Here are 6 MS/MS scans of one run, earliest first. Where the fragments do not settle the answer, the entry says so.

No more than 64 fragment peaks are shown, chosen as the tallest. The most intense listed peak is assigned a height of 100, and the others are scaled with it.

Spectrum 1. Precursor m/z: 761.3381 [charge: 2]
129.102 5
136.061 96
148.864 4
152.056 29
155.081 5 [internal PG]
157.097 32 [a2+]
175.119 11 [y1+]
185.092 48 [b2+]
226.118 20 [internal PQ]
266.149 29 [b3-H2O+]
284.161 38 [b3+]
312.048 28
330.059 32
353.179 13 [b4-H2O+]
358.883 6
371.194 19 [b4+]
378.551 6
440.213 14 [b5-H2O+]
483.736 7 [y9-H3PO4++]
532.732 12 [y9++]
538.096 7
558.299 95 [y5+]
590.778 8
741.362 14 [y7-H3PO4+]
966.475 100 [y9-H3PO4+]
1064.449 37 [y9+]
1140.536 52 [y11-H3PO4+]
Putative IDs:
1. SPVSSPQNS(ph)PGTQR 99%
Intensity explained: 71%
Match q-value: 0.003
Taxon: Homo sapiens
Termini: one end was not made by the enzyme

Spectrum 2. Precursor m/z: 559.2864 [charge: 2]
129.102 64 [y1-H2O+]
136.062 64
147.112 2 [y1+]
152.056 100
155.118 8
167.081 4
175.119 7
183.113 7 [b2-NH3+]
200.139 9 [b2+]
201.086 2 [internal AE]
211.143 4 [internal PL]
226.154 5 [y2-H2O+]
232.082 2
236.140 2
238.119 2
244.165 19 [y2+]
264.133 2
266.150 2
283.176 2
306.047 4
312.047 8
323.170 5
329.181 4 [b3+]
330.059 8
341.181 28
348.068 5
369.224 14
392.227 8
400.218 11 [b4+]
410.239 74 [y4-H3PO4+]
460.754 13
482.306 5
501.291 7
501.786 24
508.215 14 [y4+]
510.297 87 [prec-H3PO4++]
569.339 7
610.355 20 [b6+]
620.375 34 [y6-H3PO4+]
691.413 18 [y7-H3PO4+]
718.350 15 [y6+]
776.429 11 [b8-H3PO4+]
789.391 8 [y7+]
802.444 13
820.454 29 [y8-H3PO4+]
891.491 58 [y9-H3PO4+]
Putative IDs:
1. KAEAPLPS(ph)PK 99%
Intensity explained: 59%
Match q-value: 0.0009
Taxon: Homo sapiens
Termini: one end was not made by the enzyme

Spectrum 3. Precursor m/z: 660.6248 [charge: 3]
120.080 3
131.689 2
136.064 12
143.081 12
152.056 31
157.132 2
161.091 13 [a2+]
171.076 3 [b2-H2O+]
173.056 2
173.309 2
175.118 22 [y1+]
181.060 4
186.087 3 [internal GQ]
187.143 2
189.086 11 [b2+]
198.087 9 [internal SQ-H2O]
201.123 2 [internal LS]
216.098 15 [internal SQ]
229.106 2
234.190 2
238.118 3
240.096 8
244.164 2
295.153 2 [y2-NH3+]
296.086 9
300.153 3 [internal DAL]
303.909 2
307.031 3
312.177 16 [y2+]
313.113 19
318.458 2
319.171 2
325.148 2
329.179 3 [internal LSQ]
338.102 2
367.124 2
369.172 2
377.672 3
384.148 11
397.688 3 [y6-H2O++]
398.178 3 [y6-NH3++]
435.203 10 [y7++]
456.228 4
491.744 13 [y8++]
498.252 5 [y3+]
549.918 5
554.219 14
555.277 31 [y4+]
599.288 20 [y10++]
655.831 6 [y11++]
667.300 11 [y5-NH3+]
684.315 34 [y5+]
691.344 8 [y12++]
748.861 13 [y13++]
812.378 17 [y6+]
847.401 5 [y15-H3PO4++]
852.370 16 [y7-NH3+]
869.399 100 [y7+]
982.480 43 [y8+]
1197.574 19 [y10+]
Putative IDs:
1. STS(ph)QDALSQLGQEGWHR 98%
Intensity explained: 73%
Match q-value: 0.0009
Taxon: Homo sapiens
Termini: one end was not made by the enzyme

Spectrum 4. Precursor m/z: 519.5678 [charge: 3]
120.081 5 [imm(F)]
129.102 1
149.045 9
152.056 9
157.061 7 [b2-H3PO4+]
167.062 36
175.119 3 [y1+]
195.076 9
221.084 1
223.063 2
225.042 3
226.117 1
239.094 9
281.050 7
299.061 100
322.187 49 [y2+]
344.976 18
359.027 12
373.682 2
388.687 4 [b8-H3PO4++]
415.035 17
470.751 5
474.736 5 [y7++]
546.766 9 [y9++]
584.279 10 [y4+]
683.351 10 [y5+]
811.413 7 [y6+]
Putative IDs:
1. SS(ph)PLGSHQVFDFR 70%
2. S(ph)SPLGSHQVFDFR 25%
The peaks do not settle the modification site.
Taxon: Homo sapiens

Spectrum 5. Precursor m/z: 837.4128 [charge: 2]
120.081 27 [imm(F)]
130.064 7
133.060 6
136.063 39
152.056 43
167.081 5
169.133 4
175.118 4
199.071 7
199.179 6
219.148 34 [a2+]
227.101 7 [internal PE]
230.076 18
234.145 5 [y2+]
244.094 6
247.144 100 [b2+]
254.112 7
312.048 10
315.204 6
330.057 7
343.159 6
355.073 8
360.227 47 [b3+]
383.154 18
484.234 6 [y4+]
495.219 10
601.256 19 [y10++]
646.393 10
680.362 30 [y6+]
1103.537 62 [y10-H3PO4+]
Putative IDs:
1. FVLLPEQS(ph)PVSYSK 90%
Intensity explained: 60%
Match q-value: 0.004
Taxon: Homo sapiens
Termini: one end was not made by the enzyme

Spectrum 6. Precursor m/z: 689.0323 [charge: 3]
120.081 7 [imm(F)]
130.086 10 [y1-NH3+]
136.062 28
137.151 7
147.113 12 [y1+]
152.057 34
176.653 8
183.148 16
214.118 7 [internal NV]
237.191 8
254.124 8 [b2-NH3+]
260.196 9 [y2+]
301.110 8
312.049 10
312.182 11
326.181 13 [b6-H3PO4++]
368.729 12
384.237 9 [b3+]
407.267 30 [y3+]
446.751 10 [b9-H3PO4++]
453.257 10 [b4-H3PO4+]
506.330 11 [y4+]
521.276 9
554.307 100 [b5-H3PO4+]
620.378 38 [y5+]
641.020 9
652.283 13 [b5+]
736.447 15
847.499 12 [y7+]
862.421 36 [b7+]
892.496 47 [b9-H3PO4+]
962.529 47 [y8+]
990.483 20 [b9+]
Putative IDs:
1. NRLS(ph)TPIAGLDNINVFLK 60%
2. NRLST(ph)PIAGLDNINVFLK 40%
The peaks do not settle the modification site.
Taxon: Homo sapiens

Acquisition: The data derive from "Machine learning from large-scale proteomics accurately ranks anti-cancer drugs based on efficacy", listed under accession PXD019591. Sample origin: Homo sapiens. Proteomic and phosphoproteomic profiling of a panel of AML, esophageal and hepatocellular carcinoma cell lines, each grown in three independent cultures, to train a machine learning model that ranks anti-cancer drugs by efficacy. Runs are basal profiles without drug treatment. Experimental condition: material: cancer cell line. The peptides come from proteins digested with trypsin. Recorded on Q Exactive Plus.